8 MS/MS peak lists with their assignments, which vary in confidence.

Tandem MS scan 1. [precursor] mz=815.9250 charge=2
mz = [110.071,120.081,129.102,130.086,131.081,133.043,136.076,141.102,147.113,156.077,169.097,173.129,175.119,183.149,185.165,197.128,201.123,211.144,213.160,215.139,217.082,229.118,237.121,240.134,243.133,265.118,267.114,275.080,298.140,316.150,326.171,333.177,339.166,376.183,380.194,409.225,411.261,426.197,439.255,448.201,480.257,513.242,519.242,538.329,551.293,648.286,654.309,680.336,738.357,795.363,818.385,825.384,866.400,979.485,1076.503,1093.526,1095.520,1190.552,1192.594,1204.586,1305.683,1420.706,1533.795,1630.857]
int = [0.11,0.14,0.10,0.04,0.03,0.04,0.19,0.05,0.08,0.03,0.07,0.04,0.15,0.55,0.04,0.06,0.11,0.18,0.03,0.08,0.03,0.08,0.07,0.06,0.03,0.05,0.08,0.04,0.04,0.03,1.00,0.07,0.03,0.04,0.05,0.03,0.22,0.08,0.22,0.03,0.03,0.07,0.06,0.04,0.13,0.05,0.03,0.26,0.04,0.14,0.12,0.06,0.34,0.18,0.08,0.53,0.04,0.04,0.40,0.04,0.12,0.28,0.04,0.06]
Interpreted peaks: 175.119 y1 +R; 480.257 y4 +ASF; 551.293 y5 +A; 680.336 y6 +E; 795.363 y7 +D; 866.400 y8 +A; 979.485 y9 +L; 1093.526 y10 +N; 1192.594 y11 +V; 1305.683 y12 +I; 1420.706 y13 +D; 1533.795 y14 +I; 211.144 b2 +PI; 326.171 b3 +D; 439.255 b4 +I; 538.329 b5 +V; 1076.503 y10-NH3; 183.149 a2; 411.261 a4; 185.165 int IV-CO; 201.123 int ID-CO; 213.160 int IV; 229.118 int ID; 120.081 imm F
Interpretation: PIDIVNLADEAASFR
Confidence: 99%
Matched intensity: 70% | Bond coverage: 12 of 14 | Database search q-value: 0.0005 | Measured neutral mass: 1629.835 Da

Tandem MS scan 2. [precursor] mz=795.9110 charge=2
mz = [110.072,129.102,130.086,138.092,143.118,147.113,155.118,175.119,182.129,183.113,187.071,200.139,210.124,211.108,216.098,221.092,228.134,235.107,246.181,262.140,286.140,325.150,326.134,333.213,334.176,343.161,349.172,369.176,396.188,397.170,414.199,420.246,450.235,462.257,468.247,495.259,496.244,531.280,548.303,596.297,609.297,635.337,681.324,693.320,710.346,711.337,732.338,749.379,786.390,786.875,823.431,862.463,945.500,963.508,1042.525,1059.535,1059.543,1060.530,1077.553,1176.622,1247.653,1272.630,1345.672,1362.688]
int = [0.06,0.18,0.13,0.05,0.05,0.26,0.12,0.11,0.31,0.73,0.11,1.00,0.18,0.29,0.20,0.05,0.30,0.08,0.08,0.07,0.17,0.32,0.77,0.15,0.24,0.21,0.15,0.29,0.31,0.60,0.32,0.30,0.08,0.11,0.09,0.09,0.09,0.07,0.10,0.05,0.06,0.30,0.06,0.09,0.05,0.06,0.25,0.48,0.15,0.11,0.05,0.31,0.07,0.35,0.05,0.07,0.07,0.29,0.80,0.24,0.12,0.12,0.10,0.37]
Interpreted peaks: 147.113 y1 +K; 246.181 y2 +V; 333.213 y3 +S; 420.246 y4 +S; 548.303 y5 +Q; 635.337 y6 +S; 749.379 y7 +N; 862.463 y8 +L; 963.508 y9 +T; 1077.553 y10 +N; 1176.622 y11 +V; 1247.653 y12 +A; 1362.688 y13 +D; 228.134 b2 +QV; 343.161 b3 +D; 414.199 b4 +A; 1042.525 b10; 129.102 y1-H2O; 130.086 y1-NH3; 531.280 y5-NH3; 945.500 y9-H2O; 1059.543 y10-H2O; 1060.530 y10-NH3; 1345.672 y13-NH3; 210.124 b2-H2O; 211.108 b2-NH3; 325.150 b3-H2O; 326.134 b3-NH3; 396.188 b4-H2O; 397.170 b4-NH3; 495.259 b5-H2O; 496.244 b5-NH3; 609.297 b6-H2O; 710.346 b7-H2O; 711.337 b7-NH3; 823.431 b8-H2O; 200.139 a2; 187.071 int DA; 216.098 int NT; 286.140 int VDA
Interpretation: QVDAVNTLNSQSSVK selected as M+1
Confidence: 99%
Matched intensity: 74% | Bond coverage: 13 of 14 | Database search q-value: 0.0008 | Measured neutral mass: 1589.807 Da (M+1 peak)

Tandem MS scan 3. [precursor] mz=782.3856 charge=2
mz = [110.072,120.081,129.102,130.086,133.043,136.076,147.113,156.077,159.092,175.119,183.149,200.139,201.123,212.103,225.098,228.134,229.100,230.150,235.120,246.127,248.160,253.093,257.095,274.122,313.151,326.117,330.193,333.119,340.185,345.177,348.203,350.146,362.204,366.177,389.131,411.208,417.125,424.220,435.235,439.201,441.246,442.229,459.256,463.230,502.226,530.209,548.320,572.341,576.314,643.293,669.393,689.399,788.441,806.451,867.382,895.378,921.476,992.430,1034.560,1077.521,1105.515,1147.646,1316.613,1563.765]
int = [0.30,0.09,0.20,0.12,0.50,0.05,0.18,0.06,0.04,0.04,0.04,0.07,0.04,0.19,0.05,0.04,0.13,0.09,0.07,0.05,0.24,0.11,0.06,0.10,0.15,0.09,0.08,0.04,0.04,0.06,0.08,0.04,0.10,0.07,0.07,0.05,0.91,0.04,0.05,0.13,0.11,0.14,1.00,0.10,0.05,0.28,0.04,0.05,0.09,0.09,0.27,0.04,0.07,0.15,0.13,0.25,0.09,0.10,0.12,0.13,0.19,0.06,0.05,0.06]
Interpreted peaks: 147.113 y1 +K; 248.160 y2 +T; 362.204 y3 +N; 459.256 y4 +P; 572.341 y5 +I; 669.393 y6 +P; 806.451 y7 +H; 921.476 y8 +D; 1034.560 y9 +L; 1147.646 y10 +L; 257.095 b2 +C(+39.99)I; 417.125 b3 +C(+57.02); 530.209 b4 +L; 643.293 b5 +L; 895.378 b7 +DH; 992.430 b8 +P; 1105.515 b9 +I; 1316.613 b11 +PN; 129.102 y1-H2O; 130.086 y1-NH3; 230.150 y2-H2O; 345.177 y3-NH3; 441.246 y4-H2O; 442.229 y4-NH3; 788.441 y7-H2O; 229.100 a2; 389.131 a3; 867.382 a7; 1077.521 a9; 1563.765 precursor; 212.103 int PN; 225.098 int DH-CO; 235.120 int HP; 246.127 int IC(+57.02)-CO; 253.093 int DH; 274.122 int IC(+57.02); 313.151 int PNT; 348.203 int HPI; 350.146 int DHP; 366.177 int LDH; 463.230 int LDHP; 110.072 imm H; 133.043 imm C(cam)
Interpretation: C(+39.99)IC(+57.02)LLDHPIPNTK
Confidence: 75%
Could also be: something else 25%
Measured neutral mass: 1562.757 Da

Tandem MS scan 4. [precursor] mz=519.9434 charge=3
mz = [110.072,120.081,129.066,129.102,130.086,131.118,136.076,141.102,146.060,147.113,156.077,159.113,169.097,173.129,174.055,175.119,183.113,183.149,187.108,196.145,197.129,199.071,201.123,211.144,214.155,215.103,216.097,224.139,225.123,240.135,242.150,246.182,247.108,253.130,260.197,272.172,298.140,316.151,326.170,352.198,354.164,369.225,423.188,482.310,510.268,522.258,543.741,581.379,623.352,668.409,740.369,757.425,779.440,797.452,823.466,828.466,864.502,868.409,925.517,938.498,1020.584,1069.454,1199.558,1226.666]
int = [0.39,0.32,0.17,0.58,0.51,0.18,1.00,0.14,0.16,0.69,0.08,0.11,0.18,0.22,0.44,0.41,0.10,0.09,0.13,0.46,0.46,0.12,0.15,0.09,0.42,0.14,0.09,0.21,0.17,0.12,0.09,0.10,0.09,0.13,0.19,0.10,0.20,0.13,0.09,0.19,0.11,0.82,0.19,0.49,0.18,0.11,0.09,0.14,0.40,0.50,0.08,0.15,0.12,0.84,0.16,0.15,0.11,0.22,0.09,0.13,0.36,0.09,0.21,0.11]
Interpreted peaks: 147.113 y1 +K; 246.182 y2 +V; 864.502 y7; 1226.666 y10 +NTF; 1199.558 b9; 129.102 y1-H2O; 130.086 y1-NH3; 110.072 imm H; 120.081 imm F
Interpretation: LW(+31.99)NTFHRPDLVK
Confidence: 40%
Could also be: something else 60%
Measured neutral mass: 1556.808 Da

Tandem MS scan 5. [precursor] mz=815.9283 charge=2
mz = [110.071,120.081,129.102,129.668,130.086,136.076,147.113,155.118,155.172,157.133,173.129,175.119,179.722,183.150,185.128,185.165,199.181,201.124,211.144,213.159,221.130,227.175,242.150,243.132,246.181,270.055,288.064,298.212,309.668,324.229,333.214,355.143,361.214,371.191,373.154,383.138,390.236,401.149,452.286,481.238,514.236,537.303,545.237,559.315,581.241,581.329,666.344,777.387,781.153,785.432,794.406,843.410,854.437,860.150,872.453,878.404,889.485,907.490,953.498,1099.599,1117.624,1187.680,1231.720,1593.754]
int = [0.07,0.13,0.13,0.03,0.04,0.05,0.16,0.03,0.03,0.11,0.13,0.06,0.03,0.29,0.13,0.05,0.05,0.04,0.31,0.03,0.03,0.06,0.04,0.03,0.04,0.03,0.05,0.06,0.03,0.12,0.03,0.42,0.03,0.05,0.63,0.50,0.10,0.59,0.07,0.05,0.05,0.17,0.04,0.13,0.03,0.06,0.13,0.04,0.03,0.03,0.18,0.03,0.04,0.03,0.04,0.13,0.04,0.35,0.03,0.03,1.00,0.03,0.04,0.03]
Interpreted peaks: 147.113 y1 +K; 246.181 y2 +V; 333.214 y3 +S; 390.236 y4 +G; 537.303 y5 +F; 666.344 y6 +E; 794.406 y7 +Q; 907.490 y8 +L; 1117.624 y10 +PL; 559.315 y10^2; 288.064 b3 +C(+39.99)GS; 401.149 b4 +I; 514.236 b5 +L; 129.102 y1-H2O; 130.086 y1-NH3; 777.387 y7-NH3; 889.485 y8-H2O; 270.055 b3-H2O; 383.138 b4-H2O; 373.154 a4; 173.129 int SI-CO; 183.150 int LP-CO; 199.181 int IL-CO; 201.124 int SI; 211.144 int LP; 227.175 int IL; 242.150 int LQ; 324.229 int ILP; 371.191 int LQE; 452.286 int PLLQ; 581.329 int PLLQE; 120.081 imm F
Interpretation: C(+39.99)GSILPLLQEFGSVK
Confidence: 70%
Could also be: something else 30%
Measured neutral mass: 1629.842 Da

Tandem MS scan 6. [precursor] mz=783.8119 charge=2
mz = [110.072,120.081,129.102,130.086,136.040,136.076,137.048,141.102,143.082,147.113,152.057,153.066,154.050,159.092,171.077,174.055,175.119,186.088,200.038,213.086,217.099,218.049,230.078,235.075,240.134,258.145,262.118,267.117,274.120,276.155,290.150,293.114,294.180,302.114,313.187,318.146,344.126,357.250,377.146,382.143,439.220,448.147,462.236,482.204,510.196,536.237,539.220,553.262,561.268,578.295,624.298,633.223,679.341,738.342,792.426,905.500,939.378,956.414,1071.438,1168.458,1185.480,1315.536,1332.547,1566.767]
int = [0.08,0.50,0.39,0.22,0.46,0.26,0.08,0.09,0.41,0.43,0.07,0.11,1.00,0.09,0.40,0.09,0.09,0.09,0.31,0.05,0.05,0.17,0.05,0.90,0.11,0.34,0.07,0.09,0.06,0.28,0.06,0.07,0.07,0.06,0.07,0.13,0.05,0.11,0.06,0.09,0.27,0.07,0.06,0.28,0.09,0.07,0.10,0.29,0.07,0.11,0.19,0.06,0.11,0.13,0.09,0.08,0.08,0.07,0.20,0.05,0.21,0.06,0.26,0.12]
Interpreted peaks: 147.113 y1 +K; 276.155 y2 +E; 439.220 y3 +Y; 553.262 y4 +N; 624.298 y5 +A; 738.342 y6 +N; 956.414 y7 +W(+31.99); 1071.438 y8 +D; 1185.480 y9 +N; 1332.547 y10 +F; 235.075 b2 +SM(+15.99); 382.143 b3 +F; 129.102 y1-H2O; 130.086 y1-NH3; 258.145 y2-H2O; 536.237 y4-NH3; 939.378 y7-NH3; 1168.458 y9-NH3; 171.077 b2-CH4SO; 318.146 b3-CH4SO; 186.088 int NA; 230.078 int ND; 262.118 int FN; 293.114 int YE; 377.146 int FND; 448.147 int NDW(+31.99); 120.081 imm F; 136.076 imm Y; 159.092 imm W
Interpretation: SM(+15.99)FNDW(+31.99)NANYEK
Confidence: 90%
Matched intensity: 56% | Bond coverage: 10 of 11 | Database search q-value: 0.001 | Measured neutral mass: 1565.609 Da

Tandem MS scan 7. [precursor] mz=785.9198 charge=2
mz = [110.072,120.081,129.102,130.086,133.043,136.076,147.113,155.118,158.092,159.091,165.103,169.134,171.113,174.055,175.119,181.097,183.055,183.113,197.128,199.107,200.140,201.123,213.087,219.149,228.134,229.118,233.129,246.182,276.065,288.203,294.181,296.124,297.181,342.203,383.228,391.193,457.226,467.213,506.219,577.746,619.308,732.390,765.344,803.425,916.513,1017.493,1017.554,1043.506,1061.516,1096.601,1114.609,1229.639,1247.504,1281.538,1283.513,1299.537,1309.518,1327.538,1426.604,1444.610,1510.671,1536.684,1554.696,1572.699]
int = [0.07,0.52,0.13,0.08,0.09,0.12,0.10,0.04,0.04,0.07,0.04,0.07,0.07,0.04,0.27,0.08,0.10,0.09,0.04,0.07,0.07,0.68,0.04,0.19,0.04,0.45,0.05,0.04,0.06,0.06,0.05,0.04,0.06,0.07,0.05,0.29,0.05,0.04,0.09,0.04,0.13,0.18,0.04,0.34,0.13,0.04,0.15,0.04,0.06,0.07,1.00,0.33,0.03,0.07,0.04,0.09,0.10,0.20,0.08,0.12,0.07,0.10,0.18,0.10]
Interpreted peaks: 175.119 y1 +R; 391.193 y3 +SE; 506.219 y4 +D; 619.308 y5 +L; 732.390 y6 +L; 803.425 y7 +A; 916.513 y8 +L; 1017.554 y9 +T; 1114.609 y10 +P; 1229.639 y11 +D; 229.118 b2 +N(+0.98)L; 342.203 b3 +I; 457.226 b4 +D; 158.092 y1-NH3; 1096.601 y10-H2O; 201.123 a2; 171.113 int PT-CO; 181.097 int PT-H2O; 199.107 int PT; 213.087 int DP; 383.228 int PTLA
Interpretation: N(+0.98)LIDPTLALLDSER
Confidence: 98%
Matched intensity: 55% | Bond coverage: 11 of 13 | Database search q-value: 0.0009 | Measured neutral mass: 1569.825 Da

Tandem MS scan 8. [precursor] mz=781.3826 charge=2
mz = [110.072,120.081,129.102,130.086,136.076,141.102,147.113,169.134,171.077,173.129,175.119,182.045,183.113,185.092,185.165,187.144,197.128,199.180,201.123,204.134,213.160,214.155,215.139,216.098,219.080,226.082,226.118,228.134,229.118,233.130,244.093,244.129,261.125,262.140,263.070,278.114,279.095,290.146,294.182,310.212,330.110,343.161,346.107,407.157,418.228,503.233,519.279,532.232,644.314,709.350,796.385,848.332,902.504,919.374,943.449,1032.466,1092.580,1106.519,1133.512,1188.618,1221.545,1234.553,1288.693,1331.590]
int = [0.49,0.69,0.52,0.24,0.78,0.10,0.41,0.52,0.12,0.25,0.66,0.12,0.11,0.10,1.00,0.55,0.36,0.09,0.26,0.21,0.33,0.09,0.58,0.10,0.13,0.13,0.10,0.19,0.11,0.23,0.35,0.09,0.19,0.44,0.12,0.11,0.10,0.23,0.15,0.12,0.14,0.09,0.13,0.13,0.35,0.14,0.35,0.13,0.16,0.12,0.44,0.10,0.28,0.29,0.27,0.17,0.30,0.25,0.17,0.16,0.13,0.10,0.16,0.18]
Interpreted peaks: 147.113 y1 +K; 262.140 y2 +D; 418.228 y4 +GV; 519.279 y5 +T; 709.350 y6 +W(+3.99); 796.385 y7 +S; 943.449 y8 +F; 1106.519 y9 +Y; 1221.545 y10 +D; 213.160 b2 +LV; 129.102 y1-H2O; 130.086 y1-NH3; 244.129 y2-H2O; 1331.590 y11-H2O; 185.165 a2; 343.161 int VQD; 407.157 int QDY; 120.081 imm F; 136.076 imm Y
Interpretation: LVQDYFSW(+3.99)TGVDK
Confidence: 90%
Matched intensity: 42% | Bond coverage: 10 of 12 | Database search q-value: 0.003 | Measured neutral mass: 1560.751 Da

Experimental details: Species in the dataset: Spodoptera frugiperda and Trichoplusia ni. The digest was prepared with trypsin. Charge deconvolution was applied to those fragments whose charge was readable.